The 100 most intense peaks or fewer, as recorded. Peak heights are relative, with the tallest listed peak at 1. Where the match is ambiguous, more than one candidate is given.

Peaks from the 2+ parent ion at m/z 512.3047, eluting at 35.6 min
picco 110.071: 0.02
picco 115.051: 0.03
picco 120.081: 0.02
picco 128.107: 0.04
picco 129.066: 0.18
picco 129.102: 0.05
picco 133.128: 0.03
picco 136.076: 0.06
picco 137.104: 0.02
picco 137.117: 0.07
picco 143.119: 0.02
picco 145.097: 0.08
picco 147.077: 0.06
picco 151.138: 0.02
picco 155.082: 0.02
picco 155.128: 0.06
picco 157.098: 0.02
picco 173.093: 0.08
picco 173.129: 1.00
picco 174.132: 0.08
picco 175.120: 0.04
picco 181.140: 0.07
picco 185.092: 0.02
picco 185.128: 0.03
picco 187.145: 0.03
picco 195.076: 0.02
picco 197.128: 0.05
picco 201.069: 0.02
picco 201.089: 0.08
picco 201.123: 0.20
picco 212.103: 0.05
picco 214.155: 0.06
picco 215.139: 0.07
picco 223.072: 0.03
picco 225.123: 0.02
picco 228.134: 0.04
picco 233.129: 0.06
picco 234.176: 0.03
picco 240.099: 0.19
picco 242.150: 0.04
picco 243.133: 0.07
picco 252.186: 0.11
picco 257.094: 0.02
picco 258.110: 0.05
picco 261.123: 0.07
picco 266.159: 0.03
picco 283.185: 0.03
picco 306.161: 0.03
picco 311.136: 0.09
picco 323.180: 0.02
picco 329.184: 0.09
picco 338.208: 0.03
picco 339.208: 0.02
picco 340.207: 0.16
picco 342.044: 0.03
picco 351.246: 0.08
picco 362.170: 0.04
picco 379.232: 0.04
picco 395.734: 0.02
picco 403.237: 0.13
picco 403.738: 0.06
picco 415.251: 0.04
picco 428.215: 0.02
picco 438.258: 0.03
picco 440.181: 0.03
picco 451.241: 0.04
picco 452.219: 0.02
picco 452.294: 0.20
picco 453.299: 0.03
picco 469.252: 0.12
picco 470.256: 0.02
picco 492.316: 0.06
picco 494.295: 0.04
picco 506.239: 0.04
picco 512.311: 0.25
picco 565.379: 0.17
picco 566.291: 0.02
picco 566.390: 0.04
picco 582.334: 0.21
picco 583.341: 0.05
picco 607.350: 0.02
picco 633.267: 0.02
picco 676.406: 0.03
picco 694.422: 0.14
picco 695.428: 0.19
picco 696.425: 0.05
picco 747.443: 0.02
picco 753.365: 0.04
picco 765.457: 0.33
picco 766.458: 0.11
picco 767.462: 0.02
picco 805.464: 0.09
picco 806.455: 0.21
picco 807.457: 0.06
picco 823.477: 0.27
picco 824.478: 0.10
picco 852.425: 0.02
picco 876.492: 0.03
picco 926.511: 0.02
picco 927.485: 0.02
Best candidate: TVQILEGQK(+8.01)
Conf.: strong
PTMs: a heavy SILAC label on K9
Molecular formula: C38[13C]6H78N10[15N]2O15
Precursor mass error: +9.5 ppm
Intensity explained: 45%
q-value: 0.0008
From protein: Mitotic checkpoint serine/threonine-protein kinase BUB1 beta (BUB1B, O60566)
Organism: Homo sapiens
Precursor neutral mass: 1022.595 Da
Stretches of unproven order: T1-V2
Peak labels: 155.128 is y_1, 283.185 is y_2, 340.207 is y_3, 469.252 is y_4, 582.334 is y_5, 823.477 is y_7, 201.123 is b_2, 329.184 is b_3, 137.117 is y_1-H2O, 266.159 is y_2-NH3, 323.180 is y_3-NH3, 451.241 is y_4-H2O, 452.219 is y_4-NH3, 805.464 is y_7-H2O, 806.455 is y_7-NH3, 403.237 is y_7-H2O^2+, 173.129 is a_2, 214.155 is internal QI-CO, 215.139 is internal LE-CO, 225.123 is internal LE-H2O, 228.134 is internal VQ, 242.150 is internal QI, 243.133 is internal LE, 428.215 is internal LEGQ, 174.132 is a_2 isotope, 403.738 is y_7-H2O^2+ isotope, 470.256 is y_4 isotope, 583.341 is y_5 isotope, 807.457 is y_7-NH3 isotope, 824.478 is y_7 isotope

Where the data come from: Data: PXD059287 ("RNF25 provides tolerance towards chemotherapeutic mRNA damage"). The biological material was derived from Homo sapiens. The sample: strain: HAP1; material: cells; dose: 5 µM; time: 4 hours; extract: diGly (ubiquitin remnant) peptide enrichment. Protease: trypsin. MS2 spectra: HCD, acquired on Q Exactive Plus.